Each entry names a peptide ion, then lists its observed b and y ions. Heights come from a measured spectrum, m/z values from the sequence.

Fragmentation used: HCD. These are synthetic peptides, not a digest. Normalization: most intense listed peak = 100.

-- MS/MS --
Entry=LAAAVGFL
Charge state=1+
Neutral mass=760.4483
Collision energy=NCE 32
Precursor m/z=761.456
idx	Product m/z	int	Annotation
1	132.102	1.0	y1
2	185.128	28.0	b2
3	256.166	89.0	b3
4	279.170	23.0	y2
5	327.203	100.0	b4
6	336.192	11.0	y3
7	426.271	15.0	b5
8	435.260	12.0	y4
9	483.293	15.0	b6
10	506.297	3.0	y5
11	577.334	2.0	y6
12	630.361	6.0	b7

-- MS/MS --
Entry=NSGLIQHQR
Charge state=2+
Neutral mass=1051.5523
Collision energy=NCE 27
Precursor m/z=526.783
idx	Product m/z	int	Annotation
1	175.119	15.0	y1
2	202.082	43.0	b2
3	259.104	53.0	b3
4	303.178	29.0	y2
5	341.193	6.0	y5(2+)
6	372.188	56.0	b4
7	397.735	11.0	y6(2+)
8	426.246	61.0	y7(2+)
9	440.236	50.0	y3
10	469.762	73.0	y8(2+)
11	485.272	15.0	b5
12	568.295	89.0	y4
13	613.330	6.0	b6
14	681.379	100.0	y5
15	750.389	12.0	b7
16	794.463	23.0	y6
17	851.485	55.0	y7
18	878.448	10.0	b8
19	938.517	4.0	y8

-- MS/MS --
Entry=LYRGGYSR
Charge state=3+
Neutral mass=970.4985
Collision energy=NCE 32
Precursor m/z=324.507
idx	Product m/z	int	Annotation
1	175.119	24.0	y1
2	262.151	9.0	y2
3	348.183	15.0	y6(2+)
4	425.214	3.0	y3
5	429.714	100.0	y7(2+)
6	482.236	7.0	y4
7	539.257	57.0	y5

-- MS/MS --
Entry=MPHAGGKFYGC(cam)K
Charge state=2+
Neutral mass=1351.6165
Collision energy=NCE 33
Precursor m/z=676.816
idx	Product m/z	int	Annotation
1	147.113	6.0	y1
2	229.101	3.0	b2
3	307.143	5.0	y2
4	364.165	11.0	y3
5	366.159	11.0	b3
6	437.197	6.0	b4
7	494.239	3.0	y9(2+)
8	527.228	10.0	y4
9	562.769	100.0	y10(2+)
10	603.763	2.0	b11(2+)
11	611.295	25.0	y11(2+)
12	674.297	8.0	y5
13	802.392	3.0	y6
14	859.413	5.0	y7
15	916.435	36.0	y8
16	987.472	39.0	y9
17	1124.531	16.0	y10
18	1221.583	2.0	y11

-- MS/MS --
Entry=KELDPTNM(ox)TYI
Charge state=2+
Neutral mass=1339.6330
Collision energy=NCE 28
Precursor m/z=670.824
idx	Product m/z	int	Annotation
1	132.102	21.0	y1
2	258.145	5.0	b2
3	295.165	61.0	y2
4	371.229	28.0	b3
5	396.213	4.0	y3
6	399.703	4.0	b7(2+)
7	473.221	49.0	b8(2+)
8	486.256	100.0	b4
9	523.745	49.0	b9(2+)
10	605.276	18.0	b10(2+)
11	657.291	3.0	y5
12	684.356	26.0	b6
13	798.399	32.0	b7
14	855.392	36.0	y7
15	945.435	31.0	b8
16	970.419	5.0	y8
17	1046.482	100.0	b9
18	1209.546	28.0	b10

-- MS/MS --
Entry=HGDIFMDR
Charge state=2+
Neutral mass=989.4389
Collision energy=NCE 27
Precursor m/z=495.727
idx	Product m/z	int	Annotation
1	175.119	31.0	y1
2	195.088	36.0	b2
3	290.146	2.0	y2
4	310.115	21.0	b3
5	421.186	4.0	y3
6	423.199	12.0	b4
7	568.255	18.0	y4
8	570.267	7.0	b5
9	681.339	27.0	y5
10	701.308	4.0	b6
11	796.366	33.0	y6
12	816.334	16.0	b7
13	853.387	100.0	y7